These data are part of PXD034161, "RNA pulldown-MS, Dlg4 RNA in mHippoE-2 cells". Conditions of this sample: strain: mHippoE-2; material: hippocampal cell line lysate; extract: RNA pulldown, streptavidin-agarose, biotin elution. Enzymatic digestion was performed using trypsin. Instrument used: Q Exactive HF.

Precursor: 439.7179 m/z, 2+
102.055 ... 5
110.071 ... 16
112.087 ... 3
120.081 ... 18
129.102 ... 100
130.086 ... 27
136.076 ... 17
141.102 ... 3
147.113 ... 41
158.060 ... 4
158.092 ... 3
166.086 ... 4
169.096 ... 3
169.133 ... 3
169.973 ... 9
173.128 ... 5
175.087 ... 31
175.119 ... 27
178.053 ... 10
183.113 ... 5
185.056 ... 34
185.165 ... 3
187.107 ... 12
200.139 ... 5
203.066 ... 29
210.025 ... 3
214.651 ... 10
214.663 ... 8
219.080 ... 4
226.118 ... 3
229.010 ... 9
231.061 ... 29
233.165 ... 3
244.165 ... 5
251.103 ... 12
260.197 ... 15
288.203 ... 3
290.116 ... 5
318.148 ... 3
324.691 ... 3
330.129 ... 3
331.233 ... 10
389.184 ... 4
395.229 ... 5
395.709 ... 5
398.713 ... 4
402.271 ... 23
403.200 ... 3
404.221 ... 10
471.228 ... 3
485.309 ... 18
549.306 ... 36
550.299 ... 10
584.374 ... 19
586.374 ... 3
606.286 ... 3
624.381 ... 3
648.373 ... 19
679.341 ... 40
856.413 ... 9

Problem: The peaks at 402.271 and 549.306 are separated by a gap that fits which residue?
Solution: That is a gap of 147.035, so it matches methionine (M) with oxidation (residue mass 147.035).

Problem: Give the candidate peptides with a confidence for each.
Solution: DDVM(+15.99)AALK (secure, 99%)

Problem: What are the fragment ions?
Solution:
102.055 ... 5 unknown
110.071 ... 16 unknown
112.087 ... 3 unknown
120.081 ... 18 unknown
129.102 ... 100 y1-H2O
130.086 ... 27 y1-NH3
136.076 ... 17 unknown
141.102 ... 3 unknown
147.113 ... 41 y1
158.060 ... 4 unknown
158.092 ... 3 unknown
166.086 ... 4 unknown
169.096 ... 3 unknown
169.133 ... 3 unknown
169.973 ... 9 unknown
173.128 ... 5 unknown
175.087 ... 31 unknown
175.119 ... 27 unknown
178.053 ... 10 unknown
183.113 ... 5 unknown
185.056 ... 34 unknown
185.165 ... 3 unknown
187.107 ... 12 unknown
200.139 ... 5 unknown
203.066 ... 29 a2
210.025 ... 3 unknown
214.651 ... 10 unknown
214.663 ... 8 unknown
219.080 ... 4 unknown
226.118 ... 3 unknown
229.010 ... 9 unknown
231.061 ... 29 b2
233.165 ... 3 unknown
244.165 ... 5 unknown
251.103 ... 12 unknown
260.197 ... 15 y2
288.203 ... 3 unknown
290.116 ... 5 int. M(+15.99)AA
318.148 ... 3 int. VM(+15.99)A
324.691 ... 3 y6++
330.129 ... 3 b3
331.233 ... 10 y3
389.184 ... 4 int. VM(+15.99)AA
395.229 ... 5 unknown
395.709 ... 5 unknown
398.713 ... 4 unknown
402.271 ... 23 y4
403.200 ... 3 int. M(+15.99)AAL
404.221 ... 10 unknown
471.228 ... 3 unknown
485.309 ... 18 y5-CH4SO
549.306 ... 36 y5
550.299 ... 10 unknown
584.374 ... 19 y6-CH4SO
586.374 ... 3 unknown
606.286 ... 3 unknown
624.381 ... 3 unknown
648.373 ... 19 y6
679.341 ... 40 unknown
856.413 ... 9 unknown

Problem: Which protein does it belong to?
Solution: tRNA wybutosine-synthesizing protein 3 homolog (Tyw3, Q8BSA9), residues 83 to 90.

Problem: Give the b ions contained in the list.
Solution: b2 and b3.